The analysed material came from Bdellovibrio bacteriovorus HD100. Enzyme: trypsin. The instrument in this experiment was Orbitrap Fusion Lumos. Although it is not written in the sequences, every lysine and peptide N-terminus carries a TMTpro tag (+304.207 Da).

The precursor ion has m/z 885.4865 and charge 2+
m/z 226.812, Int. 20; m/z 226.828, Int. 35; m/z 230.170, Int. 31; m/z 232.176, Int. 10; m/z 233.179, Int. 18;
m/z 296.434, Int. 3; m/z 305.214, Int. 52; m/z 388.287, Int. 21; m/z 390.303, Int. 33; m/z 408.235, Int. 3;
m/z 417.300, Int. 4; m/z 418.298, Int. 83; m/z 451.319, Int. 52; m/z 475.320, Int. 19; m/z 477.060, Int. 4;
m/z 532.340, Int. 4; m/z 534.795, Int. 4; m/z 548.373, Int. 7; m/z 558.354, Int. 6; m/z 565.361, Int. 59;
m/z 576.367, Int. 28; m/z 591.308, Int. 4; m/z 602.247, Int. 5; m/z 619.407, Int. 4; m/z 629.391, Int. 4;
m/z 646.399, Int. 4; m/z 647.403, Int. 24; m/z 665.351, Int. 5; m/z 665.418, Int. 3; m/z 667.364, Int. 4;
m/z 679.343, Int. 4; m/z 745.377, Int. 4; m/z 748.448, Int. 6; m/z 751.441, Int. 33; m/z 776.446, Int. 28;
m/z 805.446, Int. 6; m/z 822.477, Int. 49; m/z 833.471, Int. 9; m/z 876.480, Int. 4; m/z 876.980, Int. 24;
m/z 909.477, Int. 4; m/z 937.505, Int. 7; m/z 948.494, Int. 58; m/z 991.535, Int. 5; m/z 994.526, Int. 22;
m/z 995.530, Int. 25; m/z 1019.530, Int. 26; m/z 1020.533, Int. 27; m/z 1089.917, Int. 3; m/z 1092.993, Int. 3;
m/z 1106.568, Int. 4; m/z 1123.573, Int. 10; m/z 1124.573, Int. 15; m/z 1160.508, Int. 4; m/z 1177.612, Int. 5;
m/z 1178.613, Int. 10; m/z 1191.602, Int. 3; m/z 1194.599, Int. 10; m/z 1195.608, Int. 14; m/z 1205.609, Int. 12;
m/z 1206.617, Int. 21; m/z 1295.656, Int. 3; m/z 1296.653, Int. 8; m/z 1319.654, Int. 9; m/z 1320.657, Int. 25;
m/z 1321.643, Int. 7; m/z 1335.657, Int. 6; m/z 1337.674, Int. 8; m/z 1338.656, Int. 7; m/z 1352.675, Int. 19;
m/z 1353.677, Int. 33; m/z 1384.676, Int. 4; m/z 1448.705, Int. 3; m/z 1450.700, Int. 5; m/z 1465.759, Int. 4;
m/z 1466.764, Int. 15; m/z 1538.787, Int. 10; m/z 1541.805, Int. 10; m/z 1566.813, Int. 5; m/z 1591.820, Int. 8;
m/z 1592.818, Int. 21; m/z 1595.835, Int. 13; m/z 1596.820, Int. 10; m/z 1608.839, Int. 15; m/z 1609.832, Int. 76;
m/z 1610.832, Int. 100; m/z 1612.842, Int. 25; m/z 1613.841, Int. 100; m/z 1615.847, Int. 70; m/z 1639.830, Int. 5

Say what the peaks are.
451.319 [y1+] | 565.361 [y2+] | 751.441 [y3+] | 822.477 [y4+] | 937.505 [y5+] | 994.526 [y6+] | 1123.573 [y7+] | 1194.599 [y8+] | 1295.656 [y9+] | 1352.675 [y10+] | 418.298 [b1+] | 475.320 [b2+] | 576.367 [b3+] | 647.403 [b4+] | 776.446 [b5+] | 833.471 [b6+] | 948.494 [b7+] | 1019.530 [b8+] | 1205.609 [b9+] | 1319.654 [b10+] | 805.446 [y4-NH3+] | 1335.657 [y10-NH3+] | 558.354 [b3-H2O+] | 629.391 [b4-H2O+] | 390.303 [a1+] | 548.373 [a3+] | 619.407 [a4+] | 748.448 [a5+] | 991.535 [a8+] | 1177.612 [a9+] | 876.480 [precursor-H2O++] | 876.980 [precursor-NH3++] | 305.214 [cleaved tag] | 995.530 [y6+ isotope] | 1020.533 [b8+ isotope] | 1195.608 [y8+ isotope]

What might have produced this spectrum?
LGTAEGDAWNK
Certainty: 0.99

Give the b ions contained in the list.
b1, b2, b3, b4, b5, b6, b7, b8, b9 and b10.

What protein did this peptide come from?
Malate dehydrogenase (mdh, P61973), residues 216 to 226.

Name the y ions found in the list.
y1, y2, y3, y4, y5, y6, y7, y8, y9 and y10.